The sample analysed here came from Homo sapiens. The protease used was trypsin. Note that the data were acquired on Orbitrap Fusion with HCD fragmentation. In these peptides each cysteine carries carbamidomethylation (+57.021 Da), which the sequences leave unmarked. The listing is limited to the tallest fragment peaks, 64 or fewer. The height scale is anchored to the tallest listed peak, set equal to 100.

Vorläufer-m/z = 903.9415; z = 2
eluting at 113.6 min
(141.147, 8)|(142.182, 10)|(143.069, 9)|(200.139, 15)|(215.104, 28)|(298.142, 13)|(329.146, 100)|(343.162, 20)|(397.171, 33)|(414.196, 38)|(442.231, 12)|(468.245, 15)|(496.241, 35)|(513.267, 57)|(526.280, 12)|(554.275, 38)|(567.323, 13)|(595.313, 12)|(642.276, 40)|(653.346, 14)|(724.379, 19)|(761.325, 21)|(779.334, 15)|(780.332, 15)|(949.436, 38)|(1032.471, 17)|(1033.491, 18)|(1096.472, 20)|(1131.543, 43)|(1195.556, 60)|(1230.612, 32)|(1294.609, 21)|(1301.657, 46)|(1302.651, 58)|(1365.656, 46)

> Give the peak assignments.
y5 at 642.276 | y6 at 779.334 | y8 at 949.436 | y9 at 1096.472 | y10 at 1195.556 | y11 at 1294.609 | y12 at 1365.656 | b2 at 215.104 | b3 at 329.146 | b4 at 442.231 | b5 at 513.267 | y6-H2O at 761.325 | y10-CH4SO at 1131.543 | y11-CH4SO at 1230.612 | y12-CH4SO at 1301.657 | b5-NH3 at 496.241 | b6-NH3 at 595.313 | int(DNL) at 343.162 | int(DNLA) at 414.196 | y12-CH4SO isotope at 1302.651

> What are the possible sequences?
VDNLAVVM[Oxidation]GLHPDYFT
Reliability: confident, 99%

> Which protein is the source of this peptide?
Sestrin-2 (SESN2, P58004), residues 76 to 91.

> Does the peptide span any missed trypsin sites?
No missed sites.

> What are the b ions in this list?
b2, b3, b4 and b5.

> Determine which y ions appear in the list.
y5, y6, y8, y9, y10, y11 and y12.